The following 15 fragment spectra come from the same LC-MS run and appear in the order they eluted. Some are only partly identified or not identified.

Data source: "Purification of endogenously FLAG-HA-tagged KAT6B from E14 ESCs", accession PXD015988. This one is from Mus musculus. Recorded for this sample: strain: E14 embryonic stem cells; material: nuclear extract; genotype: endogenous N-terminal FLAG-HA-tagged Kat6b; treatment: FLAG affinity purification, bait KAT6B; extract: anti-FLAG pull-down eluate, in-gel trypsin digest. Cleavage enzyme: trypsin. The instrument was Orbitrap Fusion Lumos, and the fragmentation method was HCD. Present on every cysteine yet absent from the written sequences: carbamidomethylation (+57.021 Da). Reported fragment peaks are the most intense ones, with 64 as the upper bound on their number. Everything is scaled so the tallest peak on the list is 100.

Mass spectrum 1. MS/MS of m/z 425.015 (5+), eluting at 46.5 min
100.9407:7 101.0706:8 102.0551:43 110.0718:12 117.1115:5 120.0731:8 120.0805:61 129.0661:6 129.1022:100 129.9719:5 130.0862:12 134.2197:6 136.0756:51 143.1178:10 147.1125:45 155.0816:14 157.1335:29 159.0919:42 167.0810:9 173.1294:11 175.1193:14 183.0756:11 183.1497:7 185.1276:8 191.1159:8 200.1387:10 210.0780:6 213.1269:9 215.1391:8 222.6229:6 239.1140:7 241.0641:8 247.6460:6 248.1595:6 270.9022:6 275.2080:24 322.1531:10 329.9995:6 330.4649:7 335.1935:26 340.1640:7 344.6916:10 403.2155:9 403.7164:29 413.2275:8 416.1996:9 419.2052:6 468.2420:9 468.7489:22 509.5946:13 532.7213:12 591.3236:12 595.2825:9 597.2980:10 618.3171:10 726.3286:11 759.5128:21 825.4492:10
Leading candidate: THTIWYKPVREDEESTK picked at isotope +2
Probability: 0.90
Competing matches: none in contention
Modifications: none | Elemental formula: C94H143N25O31 | Monoisotopic mass: 2118.0382 Da | Source protein: E3 ubiquitin-protein ligase TRIP12 (Trip12, G5E870) | Position in protein: 1426-1442 | Precursor neutral mass: 2120.039 Da (M+2 peak)
Fragment matches:
| m/z | ion |
|---|---|
| 102.0551 | immonium E |
| 110.0718 | immonium H |
| 129.1022 | y1-H2O |
| 130.0862 | y1-NH3 |
| 136.0756 | immonium Y |
| 147.1125 | y1 |
| 159.0919 | y3-H2O 2+ |
| 239.1140 | b2 |
| 248.1595 | y2 |
| 322.1531 | b3-H2O |
| 335.1935 | y3 |
| 340.1640 | b3 |
| 509.5946 | b12 3+ |
| 591.3236 | internal IWYK |
| 595.2825 | y10 2+ |
| 597.2980 | internal PVRED |

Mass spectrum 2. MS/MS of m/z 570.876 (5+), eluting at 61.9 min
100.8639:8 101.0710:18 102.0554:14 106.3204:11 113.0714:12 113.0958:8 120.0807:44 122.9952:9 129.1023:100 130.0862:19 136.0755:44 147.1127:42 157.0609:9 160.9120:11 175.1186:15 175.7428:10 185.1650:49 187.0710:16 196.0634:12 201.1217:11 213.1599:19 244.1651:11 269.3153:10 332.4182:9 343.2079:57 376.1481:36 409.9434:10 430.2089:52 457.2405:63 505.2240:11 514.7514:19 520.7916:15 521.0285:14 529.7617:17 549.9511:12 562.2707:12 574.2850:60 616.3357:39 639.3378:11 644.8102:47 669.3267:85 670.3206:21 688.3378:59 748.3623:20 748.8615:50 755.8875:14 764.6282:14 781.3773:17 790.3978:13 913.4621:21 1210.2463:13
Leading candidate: VM[+15.9949]VHRPQGPELDADPYDPTEKDPAR picked at isotope +1
Probability: 0.90
Competing matches: none in contention
Modifications: oxidation on M2 | Elemental formula: C122H189N35O42S | Monoisotopic mass: 2848.3450 Da | Source protein: Nucleolar complex protein 4 homolog (Noc4l, Q8BHY2) | Position in protein: 403-427 | Precursor neutral mass: 2849.344 Da (M+1 peak)
Fragment matches:
| m/z | ion |
|---|---|
| 101.0710 | immonium Q |
| 102.0554 | immonium E |
| 136.0755 | immonium Y |
| 175.1186 | y1 |
| 343.2079 | y3 |
| 376.1481 | internal DPY |
| 430.2089 | y11 3+ |
| 457.2405 | y8 2+ |
| 514.7514 | y9 2+ |
| 574.2850 | b10 2+ |
| 639.3378 | b5 |
| 644.8102 | y11 2+ |
| 688.3378 | b12 2+ |
| 781.3773 | b14 2+ |
| 913.4621 | y8 |

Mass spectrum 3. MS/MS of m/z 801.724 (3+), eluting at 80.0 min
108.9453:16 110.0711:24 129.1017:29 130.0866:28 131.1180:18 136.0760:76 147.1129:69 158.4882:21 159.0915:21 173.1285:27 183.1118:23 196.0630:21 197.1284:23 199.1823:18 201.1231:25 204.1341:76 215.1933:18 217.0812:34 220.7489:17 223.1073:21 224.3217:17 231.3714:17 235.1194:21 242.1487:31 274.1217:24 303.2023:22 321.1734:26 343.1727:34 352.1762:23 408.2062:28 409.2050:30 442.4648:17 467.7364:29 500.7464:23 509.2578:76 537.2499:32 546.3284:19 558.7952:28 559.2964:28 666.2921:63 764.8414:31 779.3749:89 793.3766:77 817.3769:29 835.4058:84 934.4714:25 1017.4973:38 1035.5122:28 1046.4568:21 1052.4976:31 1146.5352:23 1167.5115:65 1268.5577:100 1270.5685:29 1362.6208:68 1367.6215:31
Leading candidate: HPLANSTNVTVTDCLLEESSSK picked at isotope +1
Probability: 0.99
Competing matches: none in contention
Modifications: only the fixed ones | Elemental formula: C99H164N28O39S | Monoisotopic mass: 2401.1431 Da | Source protein: G2/M phase-specific E3 ubiquitin-protein ligase (G2e3, Q5RJY2) | Position in protein: 300-321 | Precursor neutral mass: 2402.150 Da (M+1 peak)
Fragment matches:
| m/z | ion |
|---|---|
| 110.0711 | immonium H |
| 129.1017 | y1-H2O |
| 130.0866 | y1-NH3 |
| 147.1129 | y1 |
| 173.1285 | internal VT-CO |
| 183.1118 | internal VT-H2O |
| 201.1231 | internal VT |
| 217.0812 | internal TD |
| 235.1194 | b2 |
| 274.1217 | internal CL |
| 321.1734 | y3 |
| 352.1762 | b7-H2O 2+ |
| 408.2062 | y4 |
| 409.2050 | b8-H2O 2+ |
| 467.7364 | b9 2+ |
| 509.2578 | b10-H2O 2+ |
| 537.2499 | y5 |
| 558.7952 | b11-H2O 2+ |
| 559.2964 | b11-NH3 2+ |
| 666.2921 | y6 |
| 779.3749 | y7 |
| 835.4058 | b8 |
| 934.4714 | b9 |
| 1017.4973 | b10-H2O |
| 1035.5122 | b10 |
| 1052.4976 | y9 |
| 1167.5115 | y10 |
| 1268.5577 | y11 |
| 1367.6215 | y12 |

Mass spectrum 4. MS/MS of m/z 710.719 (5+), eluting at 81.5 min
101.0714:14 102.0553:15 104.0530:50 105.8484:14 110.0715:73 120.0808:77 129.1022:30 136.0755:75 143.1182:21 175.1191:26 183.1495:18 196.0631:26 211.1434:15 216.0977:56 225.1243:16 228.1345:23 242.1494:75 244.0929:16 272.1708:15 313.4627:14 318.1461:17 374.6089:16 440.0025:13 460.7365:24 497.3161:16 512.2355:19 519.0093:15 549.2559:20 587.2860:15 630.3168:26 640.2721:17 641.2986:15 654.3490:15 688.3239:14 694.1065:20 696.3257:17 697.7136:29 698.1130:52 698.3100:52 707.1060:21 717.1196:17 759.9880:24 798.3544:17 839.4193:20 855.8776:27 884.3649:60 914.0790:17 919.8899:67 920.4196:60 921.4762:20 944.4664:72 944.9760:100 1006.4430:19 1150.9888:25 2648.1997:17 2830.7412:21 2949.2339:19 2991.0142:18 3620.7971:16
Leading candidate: M[+15.9949]GIDFETGMHIPHNLAGDEVSHHTEDVEEER picked at isotope +2
Probability: 0.45
Competing matches: MGIDFETGM[+15.9949]HIPHNLAGDEVSHHTEDVEEER picked at isotope +2, 0.10; none of these, 0.45
The fragments leave the site open.
Precursor neutral mass: 3548.559 Da (M+2 peak)
Fragment matches, taking the likeliest candidate:
| m/z | ion |
|---|---|
| 102.0553 | immonium E |
| 104.0530 | immonium M |
| 110.0715 | immonium H |
| 120.0808 | immonium F |
| 175.1191 | y1 |
| 242.1494 | internal LAG |
| 244.0929 | internal AGD |
| 318.1461 | b3 |
| 798.3544 | y13 2+ |
| 855.8776 | y14 2+ |
| 884.3649 | y15 2+ |
| 919.8899 | y16 2+ |
| 1006.4430 | y8 |

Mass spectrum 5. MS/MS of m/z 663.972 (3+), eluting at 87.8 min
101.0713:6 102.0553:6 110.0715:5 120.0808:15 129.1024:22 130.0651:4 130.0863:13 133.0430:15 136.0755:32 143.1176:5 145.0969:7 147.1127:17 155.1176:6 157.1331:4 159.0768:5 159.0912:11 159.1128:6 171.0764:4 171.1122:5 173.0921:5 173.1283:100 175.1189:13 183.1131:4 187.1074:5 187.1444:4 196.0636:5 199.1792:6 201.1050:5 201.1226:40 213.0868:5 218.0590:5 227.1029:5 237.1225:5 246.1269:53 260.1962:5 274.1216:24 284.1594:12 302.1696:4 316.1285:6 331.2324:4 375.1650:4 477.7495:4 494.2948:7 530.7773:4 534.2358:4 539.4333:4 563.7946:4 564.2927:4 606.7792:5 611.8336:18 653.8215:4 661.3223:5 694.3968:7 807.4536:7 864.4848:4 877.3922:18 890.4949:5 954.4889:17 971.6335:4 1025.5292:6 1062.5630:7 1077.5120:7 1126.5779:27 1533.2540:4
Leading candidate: CIICTYTTVSEYHWR picked at isotope +1
Probability: 0.60
Competing matches: none of these, 0.40
Precursor neutral mass: 1988.894 Da (M+1 peak)
Fragment matches:
| m/z | ion |
|---|---|
| 102.0553 | immonium E |
| 110.0715 | immonium H |
| 133.0430 | a1 |
| 136.0755 | immonium Y |
| 159.0912 | immonium W |
| 175.1189 | y1 |
| 246.1269 | a2 |
| 274.1216 | b2 |
| 284.1594 | internal TTV-H2O |
| 302.1696 | internal TTV |
| 661.3223 | y4 |
| 877.3922 | y6 |
| 1077.5120 | y8 |

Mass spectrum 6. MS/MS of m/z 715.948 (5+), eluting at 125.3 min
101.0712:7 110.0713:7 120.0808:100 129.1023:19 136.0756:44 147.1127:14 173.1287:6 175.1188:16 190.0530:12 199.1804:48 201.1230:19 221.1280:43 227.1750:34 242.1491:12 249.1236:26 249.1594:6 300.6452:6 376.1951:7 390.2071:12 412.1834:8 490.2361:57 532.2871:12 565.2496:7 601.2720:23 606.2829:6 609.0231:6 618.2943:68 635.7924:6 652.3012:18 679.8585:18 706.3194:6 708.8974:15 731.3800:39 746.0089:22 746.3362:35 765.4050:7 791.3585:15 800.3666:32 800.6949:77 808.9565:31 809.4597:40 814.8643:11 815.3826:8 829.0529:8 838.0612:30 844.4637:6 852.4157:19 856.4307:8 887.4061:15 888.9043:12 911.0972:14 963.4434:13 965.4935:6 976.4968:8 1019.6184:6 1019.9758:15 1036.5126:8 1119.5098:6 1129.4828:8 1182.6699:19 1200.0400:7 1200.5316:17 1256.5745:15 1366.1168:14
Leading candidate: GDGIHGGKDYEPQTICEHLQYLFALLQNSNR picked at isotope +2
Probability: 0.85
Competing matches: none of these, 0.15
Modifications: only the fixed ones | Elemental formula: C156H237N45O50S | Monoisotopic mass: 3572.7107 Da | Source protein: Ubiquitin carboxyl-terminal hydrolase 48 (Usp48, Q3V0C5) | Position in protein: 130-160 | Precursor neutral mass: 3574.704 Da (M+2 peak)
Fragment matches:
| m/z | ion |
|---|---|
| 101.0712 | immonium Q |
| 110.0713 | immonium H |
| 120.0808 | immonium F |
| 136.0756 | immonium Y |
| 175.1188 | y1 |
| 300.6452 | y5-H2O 2+ |
| 376.1951 | y3 |
| 490.2361 | y4 |
| 565.2496 | b11 2+ |
| 601.2720 | y5-NH3 |
| 618.2943 | y5 |
| 731.3800 | y6 |
| 746.0089 | b20 3+ |
| 800.3666 | b21 3+ |
| 800.6949 | b21 3+ M+1 |
| 838.0612 | b22 3+ |
| 844.4637 | y7 |
| 1129.4828 | b11 |
| 1200.0400 | b21 2+ |
| 1200.5316 | b21 2+ M+1 |
| 1256.5745 | b22 2+ |

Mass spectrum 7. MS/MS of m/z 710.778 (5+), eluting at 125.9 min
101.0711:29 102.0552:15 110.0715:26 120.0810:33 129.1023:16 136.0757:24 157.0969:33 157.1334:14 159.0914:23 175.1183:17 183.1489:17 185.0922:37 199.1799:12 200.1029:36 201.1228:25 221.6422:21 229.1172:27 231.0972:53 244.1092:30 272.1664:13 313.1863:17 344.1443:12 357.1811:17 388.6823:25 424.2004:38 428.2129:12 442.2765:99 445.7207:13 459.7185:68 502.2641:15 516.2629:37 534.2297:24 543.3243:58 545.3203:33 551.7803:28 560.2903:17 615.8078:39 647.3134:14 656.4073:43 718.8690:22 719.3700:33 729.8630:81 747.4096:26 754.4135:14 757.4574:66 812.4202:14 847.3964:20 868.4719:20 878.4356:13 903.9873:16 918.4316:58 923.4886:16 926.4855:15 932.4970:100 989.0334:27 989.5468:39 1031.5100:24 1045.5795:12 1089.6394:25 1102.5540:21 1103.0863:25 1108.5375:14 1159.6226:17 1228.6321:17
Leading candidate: no peptide assigned
Precursor neutral mass: 3548.854 Da

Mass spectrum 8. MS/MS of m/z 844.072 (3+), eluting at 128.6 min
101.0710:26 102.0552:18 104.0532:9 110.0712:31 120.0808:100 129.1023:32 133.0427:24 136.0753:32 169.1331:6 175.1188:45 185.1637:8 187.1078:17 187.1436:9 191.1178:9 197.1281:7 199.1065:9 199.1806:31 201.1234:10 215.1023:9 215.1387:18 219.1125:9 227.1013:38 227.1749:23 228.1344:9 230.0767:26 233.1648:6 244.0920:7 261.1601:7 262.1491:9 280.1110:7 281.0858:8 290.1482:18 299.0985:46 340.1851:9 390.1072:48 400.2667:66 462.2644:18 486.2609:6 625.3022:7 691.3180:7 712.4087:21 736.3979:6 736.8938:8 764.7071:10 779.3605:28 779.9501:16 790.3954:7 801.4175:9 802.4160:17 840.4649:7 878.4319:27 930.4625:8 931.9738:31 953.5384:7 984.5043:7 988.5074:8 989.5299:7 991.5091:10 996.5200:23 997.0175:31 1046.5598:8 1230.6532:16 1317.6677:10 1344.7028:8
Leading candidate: NDCFPEFFQLNYLQHLSLSR picked at isotope +2
Probability: 0.98
Competing matches: none in contention
Modifications: only the fixed ones | Elemental formula: C115H166N30O33S | Monoisotopic mass: 2527.1954 Da | Source protein: S-phase kinase-associated protein 2 (Skp2, Q9Z0Z3) | Position in protein: 325-344 | Precursor neutral mass: 2529.194 Da (M+2 peak)
Fragment matches:
| m/z | ion |
|---|---|
| 101.0710 | immonium Q |
| 102.0552 | immonium E |
| 110.0712 | immonium H |
| 120.0808 | immonium F |
| 133.0427 | immonium C(cam) |
| 136.0753 | immonium Y |
| 175.1188 | y1 |
| 230.0767 | b2 |
| 262.1491 | y2 |
| 390.1072 | b3 |
| 462.2644 | y4 |
| 712.4087 | y6 |
| 736.3979 | y12 2+ |
| 736.8938 | y12 2+ M+1 |
| 801.4175 | y13-NH3 2+ |
| 840.4649 | y7 |
| 953.5384 | y8 |
| 996.5200 | y16 2+ |
| 997.0175 | y16 2+ M+1 |
| 1230.6532 | y10 |

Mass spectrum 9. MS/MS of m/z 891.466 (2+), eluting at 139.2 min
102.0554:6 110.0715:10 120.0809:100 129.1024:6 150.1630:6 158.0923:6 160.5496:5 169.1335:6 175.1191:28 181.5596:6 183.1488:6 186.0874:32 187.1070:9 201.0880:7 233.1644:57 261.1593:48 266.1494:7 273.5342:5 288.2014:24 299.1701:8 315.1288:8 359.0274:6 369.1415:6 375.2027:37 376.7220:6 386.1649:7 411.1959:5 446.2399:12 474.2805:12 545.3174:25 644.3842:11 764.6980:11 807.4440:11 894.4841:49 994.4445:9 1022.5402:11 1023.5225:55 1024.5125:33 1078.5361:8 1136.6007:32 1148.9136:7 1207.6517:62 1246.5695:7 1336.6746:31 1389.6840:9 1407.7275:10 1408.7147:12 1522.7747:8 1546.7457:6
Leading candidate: FLNAEALQ[+0.9840]SYVAWLR
Probability: 0.99
Competing matches: none in contention
Modifications: deamidation on Q8 | Elemental formula: C84H124N20O23 | Monoisotopic mass: 1780.9148 Da | Source protein: Myb-binding protein 1A (Mybbp1a, Q7TPV4) | Position in protein: 395-409 | Precursor neutral mass: 1780.917 Da
Fragment matches:
| m/z | ion |
|---|---|
| 102.0554 | immonium E |
| 120.0809 | immonium F |
| 158.0923 | y1-NH3 |
| 175.1191 | y1 |
| 186.0874 | internal NA |
| 201.0880 | internal AE |
| 233.1644 | a2 |
| 261.1593 | b2 |
| 288.2014 | y2 |
| 299.1701 | internal LNA |
| 315.1288 | internal NAE |
| 375.2027 | b3 |
| 386.1649 | internal NAEA |
| 446.2399 | b4 |
| 474.2805 | y3 |
| 545.3174 | y4 |
| 644.3842 | y5 |
| 807.4440 | y6 |
| 894.4841 | y7 |
| 1023.5225 | y8 |
| 1136.6007 | y9 |
| 1207.6517 | y10 |
| 1336.6746 | y11 |
| 1407.7275 | y12 |

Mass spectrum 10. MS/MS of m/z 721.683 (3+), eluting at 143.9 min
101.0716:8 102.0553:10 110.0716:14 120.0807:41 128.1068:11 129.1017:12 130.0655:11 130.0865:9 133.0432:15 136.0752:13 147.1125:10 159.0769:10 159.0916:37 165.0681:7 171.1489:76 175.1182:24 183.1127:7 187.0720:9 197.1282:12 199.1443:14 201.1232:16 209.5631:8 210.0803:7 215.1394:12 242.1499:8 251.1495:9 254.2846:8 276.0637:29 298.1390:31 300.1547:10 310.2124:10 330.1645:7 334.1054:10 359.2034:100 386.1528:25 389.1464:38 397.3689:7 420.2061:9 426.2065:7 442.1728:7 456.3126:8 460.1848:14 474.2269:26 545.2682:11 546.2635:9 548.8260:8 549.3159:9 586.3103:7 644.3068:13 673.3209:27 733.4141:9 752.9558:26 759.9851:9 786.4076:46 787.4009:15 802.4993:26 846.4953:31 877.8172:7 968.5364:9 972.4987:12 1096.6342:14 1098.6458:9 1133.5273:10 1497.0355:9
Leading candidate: DCLALAWSLCSVLQADPSR picked at isotope +1
Probability: 0.99
Competing matches: none in contention
Modifications: only the fixed ones | Elemental formula: C92H148N26O30S2 | Monoisotopic mass: 2161.0296 Da | Source protein: WD repeat-containing protein 18 (Wdr18, Q4VBE8) | Position in protein: 142-160 | Precursor neutral mass: 2162.027 Da (M+1 peak)
Fragment matches:
| m/z | ion |
|---|---|
| 101.0716 | immonium Q |
| 133.0432 | immonium C(cam) |
| 159.0916 | immonium W |
| 175.1182 | y1 |
| 276.0637 | b2 |
| 359.2034 | y3 |
| 389.1464 | b3 |
| 442.1728 | b4-H2O |
| 460.1848 | b4 |
| 474.2269 | y4 |
| 545.2682 | y5 |
| 644.3068 | b6 |
| 673.3209 | y6 |
| 786.4076 | y7 |
| 972.4987 | y9 |

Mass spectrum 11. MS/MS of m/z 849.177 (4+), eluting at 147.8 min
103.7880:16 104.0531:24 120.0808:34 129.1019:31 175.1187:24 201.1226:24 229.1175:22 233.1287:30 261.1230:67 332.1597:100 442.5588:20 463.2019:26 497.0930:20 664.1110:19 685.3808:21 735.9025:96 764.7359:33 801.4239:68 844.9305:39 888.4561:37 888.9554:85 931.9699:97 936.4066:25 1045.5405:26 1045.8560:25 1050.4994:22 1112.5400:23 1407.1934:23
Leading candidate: [+42.0106]-AFAMIIDKLEEDISSSMTNSTAASRPPVTLR
Probability: 0.40
Competing matches: none of these, 0.60
Precursor neutral mass: 3392.679 Da
Fragment matches:
| m/z | ion |
|---|---|
| 104.0531 | immonium M |
| 120.0808 | immonium F |
| 175.1187 | y1 |
| 201.1226 | internal IS |
| 229.1175 | internal ID |
| 233.1287 | a2 |
| 261.1230 | b2 |
| 332.1597 | b3 |
| 463.2019 | b4 |
| 685.3808 | y13 2+ |
| 735.9025 | y14 2+ |
| 801.4239 | y15 2+ |
| 888.4561 | y17 2+ |
| 931.9699 | y18 2+ |

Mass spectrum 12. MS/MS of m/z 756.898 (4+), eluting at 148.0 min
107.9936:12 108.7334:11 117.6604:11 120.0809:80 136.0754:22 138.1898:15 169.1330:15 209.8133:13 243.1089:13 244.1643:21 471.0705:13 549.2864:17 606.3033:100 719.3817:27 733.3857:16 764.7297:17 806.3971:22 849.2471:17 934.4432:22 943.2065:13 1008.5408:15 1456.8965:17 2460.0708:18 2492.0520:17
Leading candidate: NQTLLYNLFDISQSAQTPVAVIGLTCR picked at isotope +2
Probability: 0.60
Competing matches: none of these, 0.40
Precursor neutral mass: 3023.563 Da (M+2 peak)
Fragment matches:
| m/z | ion |
|---|---|
| 120.0809 | immonium F |
| 136.0754 | immonium Y |
| 243.1089 | b2 |
| 549.2864 | y4 |
| 606.3033 | y5 |
| 719.3817 | y6 |
| 733.3857 | b6 |

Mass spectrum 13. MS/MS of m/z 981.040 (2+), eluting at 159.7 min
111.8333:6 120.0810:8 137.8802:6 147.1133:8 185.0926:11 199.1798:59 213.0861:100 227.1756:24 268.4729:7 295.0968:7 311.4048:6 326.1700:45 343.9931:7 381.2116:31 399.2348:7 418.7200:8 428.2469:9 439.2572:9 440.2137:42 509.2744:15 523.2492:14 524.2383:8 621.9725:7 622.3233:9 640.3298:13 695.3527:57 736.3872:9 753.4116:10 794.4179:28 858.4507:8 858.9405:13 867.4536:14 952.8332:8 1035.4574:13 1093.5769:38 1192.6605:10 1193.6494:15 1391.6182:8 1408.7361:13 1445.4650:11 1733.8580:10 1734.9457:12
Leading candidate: ILPDLN[+0.9840]TVIWVWQSFK picked at isotope +1
Probability: 0.85
Competing matches: none of these, 0.15
Modifications: deamidation on N6 | Elemental formula: C96H142N20O24 | Monoisotopic mass: 1959.0506 Da | Source protein: Nucleolar pre-ribosomal-associated protein 1 (Urb1, Q571H0) | Position in protein: 504-519 | Precursor neutral mass: 1960.065 Da (M+1 peak)
Fragment matches:
| m/z | ion |
|---|---|
| 120.0810 | immonium F |
| 147.1133 | y1 |
| 185.0926 | internal PD-CO |
| 199.1798 | a2 |
| 213.0861 | internal PD |
| 227.1756 | b2 |
| 326.1700 | internal LPD |
| 381.2116 | y3 |
| 439.2572 | b4 |
| 509.2744 | y4 |
| 695.3527 | y5 |
| 794.4179 | y6 |
| 858.4507 | y14-H2O 2+ |
| 858.9405 | y14-NH3 2+ |
| 867.4536 | y14 2+ |
| 1093.5769 | y8 |
| 1192.6605 | y9 |
| 1408.7361 | y11 |
| 1733.8580 | y14 |

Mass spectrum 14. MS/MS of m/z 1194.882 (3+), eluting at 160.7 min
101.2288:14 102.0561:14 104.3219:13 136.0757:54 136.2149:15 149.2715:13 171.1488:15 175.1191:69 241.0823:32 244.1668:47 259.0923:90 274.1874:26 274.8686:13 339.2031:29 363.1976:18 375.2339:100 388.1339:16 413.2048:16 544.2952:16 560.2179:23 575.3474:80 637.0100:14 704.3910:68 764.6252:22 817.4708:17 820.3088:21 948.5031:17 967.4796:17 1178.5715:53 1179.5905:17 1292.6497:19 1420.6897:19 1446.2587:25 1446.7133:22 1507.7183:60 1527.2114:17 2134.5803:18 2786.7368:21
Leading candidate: VVPLQQGDEGEEEEEELYSELDDMLESITVR picked at isotope +2
Probability: 0.80
Competing matches: none of these, 0.20
Precursor neutral mass: 3581.624 Da (M+2 peak)
Fragment matches:
| m/z | ion |
|---|---|
| 102.0561 | immonium E |
| 136.0757 | immonium Y |
| 171.1488 | a2 |
| 175.1191 | y1 |
| 241.0823 | internal EE-H2O |
| 259.0923 | internal EE |
| 274.1874 | y2 |
| 339.2031 | internal PLQ |
| 375.2339 | y3 |
| 388.1339 | internal EEE |
| 575.3474 | y5 |
| 704.3910 | y6 |
| 817.4708 | y7 |
| 948.5031 | y8 |
| 1178.5715 | y10 |
| 1420.6897 | y12 |
| 1507.7183 | y13 |

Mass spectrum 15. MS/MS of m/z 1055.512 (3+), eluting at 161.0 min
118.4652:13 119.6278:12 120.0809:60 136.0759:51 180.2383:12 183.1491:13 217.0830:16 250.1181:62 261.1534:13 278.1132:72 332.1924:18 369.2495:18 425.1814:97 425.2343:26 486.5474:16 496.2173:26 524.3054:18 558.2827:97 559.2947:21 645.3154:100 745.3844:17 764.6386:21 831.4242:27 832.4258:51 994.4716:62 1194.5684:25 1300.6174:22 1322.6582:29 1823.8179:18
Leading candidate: NYFAPLDVVYCIVSEAGASIYSVSPEANK picked at isotope +1
Probability: 0.90
Competing matches: none in contention
Modifications: only the fixed ones | Elemental formula: C143H215N33O46S | Monoisotopic mass: 3162.5220 Da | Source protein: S1 RNA-binding domain-containing protein 1 (Srbd1, Q497V5) | Position in protein: 610-638 | Precursor neutral mass: 3163.514 Da (M+1 peak)
Fragment matches:
| m/z | ion |
|---|---|
| 120.0809 | immonium F |
| 136.0759 | immonium Y |
| 217.0830 | internal SE |
| 250.1181 | a2 |
| 261.1534 | y2 |
| 278.1132 | b2 |
| 332.1924 | y3 |
| 425.1814 | b3 |
| 496.2173 | b4 |
| 524.3054 | internal PLDVV |
| 558.2827 | y5 |
| 645.3154 | y6 |
| 831.4242 | y8 |
| 832.4258 | y8 M+1 |
| 994.4716 | y9 |
| 1322.6582 | y13 |